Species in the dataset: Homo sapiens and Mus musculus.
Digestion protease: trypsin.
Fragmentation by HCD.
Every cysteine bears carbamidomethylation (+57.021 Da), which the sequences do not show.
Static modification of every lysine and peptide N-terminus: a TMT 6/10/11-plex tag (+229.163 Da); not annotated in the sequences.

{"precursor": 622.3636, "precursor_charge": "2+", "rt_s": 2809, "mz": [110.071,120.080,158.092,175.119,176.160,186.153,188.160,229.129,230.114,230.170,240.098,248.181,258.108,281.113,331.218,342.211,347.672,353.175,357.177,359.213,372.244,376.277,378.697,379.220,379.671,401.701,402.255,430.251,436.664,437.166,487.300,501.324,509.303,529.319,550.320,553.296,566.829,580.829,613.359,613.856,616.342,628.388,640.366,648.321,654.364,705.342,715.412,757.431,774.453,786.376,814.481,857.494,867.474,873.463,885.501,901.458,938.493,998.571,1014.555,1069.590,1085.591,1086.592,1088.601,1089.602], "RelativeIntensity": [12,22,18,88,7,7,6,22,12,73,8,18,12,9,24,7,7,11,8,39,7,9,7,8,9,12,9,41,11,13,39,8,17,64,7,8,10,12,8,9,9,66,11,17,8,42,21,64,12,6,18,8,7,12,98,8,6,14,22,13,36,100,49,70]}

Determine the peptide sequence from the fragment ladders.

Precursor neutral mass is 1242.713 Da (m/z 622.3636, charge state 2+).

y ions: C-terminus first, starting mass water plus a proton (19.018):
y1 175.119: +156.101 = R
y? 487.300: +312.181 = a gap (residues unknown)
y? 616.342: +129.042 = E
y? 715.412: +99.070 = V
y? 814.481: +99.069 = V
From the last y ion to the whole peptide (MH+): 429.24 = possibly A + E, after taking off the terminal +229.16 (order not shown)

Starting from a proton (1.007), the b series reads from the N-terminus:
b1 359.213: +358.206 = E with the terminal +229.16
b2 430.251: +71.038 = A
b3 529.319: +99.068 = V
b4 628.388: +99.069 = V
b5 757.431: +129.043 = E
b7 998.571: +241.140 = possibly L/I + Q (order not shown)
Whole peptide (MH+, less water) minus the last b ion: 227.14 = possibly A + R, or L/I + N, or Q + V (order not shown)

Between the cleavages of b 998.571 and y 175.119, by the precursor mass: 71.04 = A

Reading, N- to C-terminus: EAVVE(241.140 Da)AR (unresolved stretches are given as masses).

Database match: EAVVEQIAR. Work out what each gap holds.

241.140 = QI (calculated 241.143)
Whole peptide: calculated 1242.713 Da, measured 1242.713.

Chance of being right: 0.99
Annotation: y(1)-NH3 (158.092); y(1) (175.119); y(2)-NH3 (229.129); int. EQ-CO (230.114); tag ion (230.170); int. EQ-H2O (240.098); int. EQ (258.108); a(1) (331.218); y(3)-NH3 (342.211); int. VEQ (357.177); b(1) (359.213); a(2) (402.255); b(2) (430.251); y(4) (487.300); a(3) (501.324); b(3) (529.319); precursor-H2O²⁺ (613.359); precursor-NH3²⁺ (613.856); y(5) (616.342); b(4) (628.388); y(6) (715.412); b(5) (757.431); y(7) (814.481); b(6)-H2O (867.474); b(7) (998.571)